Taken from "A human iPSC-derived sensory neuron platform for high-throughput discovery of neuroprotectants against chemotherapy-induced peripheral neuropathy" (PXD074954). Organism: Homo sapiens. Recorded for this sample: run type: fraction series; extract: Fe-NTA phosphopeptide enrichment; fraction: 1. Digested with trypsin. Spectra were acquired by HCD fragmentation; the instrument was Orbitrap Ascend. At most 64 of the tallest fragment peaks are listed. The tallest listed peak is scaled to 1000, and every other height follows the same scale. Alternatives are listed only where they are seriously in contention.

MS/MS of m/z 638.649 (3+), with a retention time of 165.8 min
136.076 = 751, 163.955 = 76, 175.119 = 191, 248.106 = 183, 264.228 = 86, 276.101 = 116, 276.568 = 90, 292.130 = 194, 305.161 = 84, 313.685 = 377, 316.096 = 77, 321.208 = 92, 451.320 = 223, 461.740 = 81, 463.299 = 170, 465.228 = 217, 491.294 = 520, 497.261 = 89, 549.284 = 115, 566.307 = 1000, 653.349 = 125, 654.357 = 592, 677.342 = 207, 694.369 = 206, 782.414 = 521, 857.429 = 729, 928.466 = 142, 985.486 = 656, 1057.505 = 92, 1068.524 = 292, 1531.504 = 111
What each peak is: 566.31 = y4, 136.08 = Imm-Y, 857.43 = y6, 985.49 = y8, 654.36 = b2, 782.41 = b3, 491.29 = b1, 1068.52 = y9-CH4SO, 677.34 = y5-NH3, 694.37 = y5, 292.13 = int. YQ, 175.12 = y1, 248.11 = int. QM(+15.99)-CO, 463.30 = a1, 928.47 = y7, 276.10 = int. QM(+15.99), 549.28 = y4-NH3, 1057.51 = b6, 305.16 = y2-NH3
Sequences that fit: {"(+304.21)-WYQM(+15.99)GAYQPFFR": 0.99}
Bonds covered: 9 of 11 | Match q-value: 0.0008